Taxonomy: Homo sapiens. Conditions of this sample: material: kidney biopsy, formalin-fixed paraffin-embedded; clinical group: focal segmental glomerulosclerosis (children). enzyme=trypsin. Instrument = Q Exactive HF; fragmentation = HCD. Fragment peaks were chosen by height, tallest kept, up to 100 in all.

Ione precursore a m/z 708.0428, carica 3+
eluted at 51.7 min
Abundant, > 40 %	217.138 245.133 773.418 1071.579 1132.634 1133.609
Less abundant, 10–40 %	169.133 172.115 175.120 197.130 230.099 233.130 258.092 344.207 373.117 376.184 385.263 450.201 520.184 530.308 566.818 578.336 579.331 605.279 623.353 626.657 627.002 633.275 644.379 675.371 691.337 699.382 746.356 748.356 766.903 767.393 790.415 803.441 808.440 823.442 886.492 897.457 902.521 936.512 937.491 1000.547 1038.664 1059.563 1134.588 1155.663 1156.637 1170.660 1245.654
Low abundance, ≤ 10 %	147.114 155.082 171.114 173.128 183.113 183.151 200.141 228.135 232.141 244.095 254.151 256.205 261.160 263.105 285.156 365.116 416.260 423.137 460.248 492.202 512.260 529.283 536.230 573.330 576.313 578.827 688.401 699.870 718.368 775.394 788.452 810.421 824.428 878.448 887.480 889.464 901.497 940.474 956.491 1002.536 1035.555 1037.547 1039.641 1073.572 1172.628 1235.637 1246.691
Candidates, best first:
* MIPC[+57.0215]DFLIPVQTQH[+57.0215]PIR | fairly high, 90%
Error: +9.5 ppm | Matched intensity: 31% | Bond coverage: 9 of 16 | Order not fixed by the main ion series: M1-I2, P3-L7, T12-Q13, P15-I16
Annotation:
175.120 → y1
385.263 → y3
579.331 → y4
808.440 → y6
936.512 → y7
1035.555 → y8
1132.634 → y9
566.818 → y9++
623.353 → y10++
245.133 → b2
460.248 → y7-NH3++
217.138 → a2
373.117 → internal PC[+57.0215]D
423.137 → internal C[+57.0215]DF
633.275 → internal PC[+57.0215]DFL
746.356 → internal PC[+57.0215]DFLI